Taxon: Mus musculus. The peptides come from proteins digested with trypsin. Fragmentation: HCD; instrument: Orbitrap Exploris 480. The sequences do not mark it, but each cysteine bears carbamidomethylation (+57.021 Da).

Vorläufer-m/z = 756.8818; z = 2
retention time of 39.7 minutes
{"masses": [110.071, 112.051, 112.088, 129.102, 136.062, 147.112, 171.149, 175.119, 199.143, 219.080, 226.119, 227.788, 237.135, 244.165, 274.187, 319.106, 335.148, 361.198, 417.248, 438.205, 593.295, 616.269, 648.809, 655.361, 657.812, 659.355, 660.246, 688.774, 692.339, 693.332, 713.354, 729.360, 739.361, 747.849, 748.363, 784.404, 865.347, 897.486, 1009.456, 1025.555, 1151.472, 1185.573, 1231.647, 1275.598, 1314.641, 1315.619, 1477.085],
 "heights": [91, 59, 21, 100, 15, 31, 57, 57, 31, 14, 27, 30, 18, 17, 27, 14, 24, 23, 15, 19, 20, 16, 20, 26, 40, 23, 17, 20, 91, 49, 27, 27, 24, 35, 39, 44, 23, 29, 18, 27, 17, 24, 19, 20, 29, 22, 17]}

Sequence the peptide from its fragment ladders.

The precursor's neutral mass is 1511.749 Da, given m/z 756.8818 and charge 2+.

Beginning at water plus a proton (19.018), read the y ions from the C-terminus:
y1 147.112: +128.094 = K
y(n) 655.361: +508.249 = unidentified residues
y(n) 784.404: +129.043 = E
y(n) 897.486: +113.082 = L/I
y(n) 1025.555: +128.069 = Q
y(n) 1185.573: +160.018 = C(+57.02)
The whole peptide (MH+) lies 327.18 above the last y ion, matching unidentified residues

Reading from the N-terminal end, the b series starts at a proton (1.007):
b2 199.143: +198.136 = a gap consistent with V + V
b(n) 616.269: +417.126 = unidentified residues
b(n) 729.360: +113.091 = L/I

Across the two ladders, b 199.143 to the complement of y 1185.573: 129.05 = E

These steps get as far as (198.136 Da)ECQLE(508.249 Da)K, leaving the gaps open. L = Leu or Ile.

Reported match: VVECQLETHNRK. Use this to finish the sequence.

The gap of 198.136 is VV, calculated 198.137.
The gap of 508.249 is THNR, calculated 508.251.
The peptide's calculated mass is 1511.751 Da.

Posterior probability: 99%
Fragment assignments: immonium H = 110.07; immonium R-NH3 = 112.09; y1-H2O = 129.10; y1 = 147.11; a2 = 171.15; b2 = 199.14; y9++ = 593.30; b5 = 616.27; y10-H2O++ = 648.81; y5 = 655.36; y10++ = 657.81; b6 = 729.36; prec-NH3++ = 748.36; y6 = 784.40; y7 = 897.49; y8 = 1025.56; y9 = 1185.57